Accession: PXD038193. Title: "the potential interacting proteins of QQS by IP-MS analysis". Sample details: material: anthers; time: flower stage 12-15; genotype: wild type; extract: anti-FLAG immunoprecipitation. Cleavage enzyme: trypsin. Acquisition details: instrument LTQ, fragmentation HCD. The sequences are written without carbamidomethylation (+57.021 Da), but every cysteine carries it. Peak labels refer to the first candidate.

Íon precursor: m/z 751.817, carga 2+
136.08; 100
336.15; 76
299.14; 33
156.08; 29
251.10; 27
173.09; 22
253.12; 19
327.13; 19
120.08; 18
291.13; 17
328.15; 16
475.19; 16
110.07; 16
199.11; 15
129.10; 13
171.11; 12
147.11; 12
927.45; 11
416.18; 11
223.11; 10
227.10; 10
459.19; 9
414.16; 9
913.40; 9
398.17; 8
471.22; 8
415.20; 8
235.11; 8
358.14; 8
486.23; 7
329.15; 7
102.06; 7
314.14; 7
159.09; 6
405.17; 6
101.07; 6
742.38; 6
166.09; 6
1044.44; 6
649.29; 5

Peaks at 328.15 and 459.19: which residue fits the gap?
Subtraction gives 131.04, which matches the residue mass of methionine (M) (131.04).

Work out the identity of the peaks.
immonium E 102.06; immonium H 110.07; immonium Y 136.08; y1 156.08; a2 171.11; b2 199.11; y3 314.14; b3 328.15; int. TYA 336.15; int. PEM 358.14; y4 415.20; b4 459.19; y5 486.23; y6 649.29; y8 913.40; y9 1044.44

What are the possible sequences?
TPEMMYTYATSAH (prob. 0.99)

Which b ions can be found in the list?
b2, b3 and b4.

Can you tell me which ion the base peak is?
Identity of m/z 136.08: immonium Y - the immonium ion of tyrosine.

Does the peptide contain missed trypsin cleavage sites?
The peptide contains none.

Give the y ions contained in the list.
y1, y3, y4, y5, y6, y8 and y9.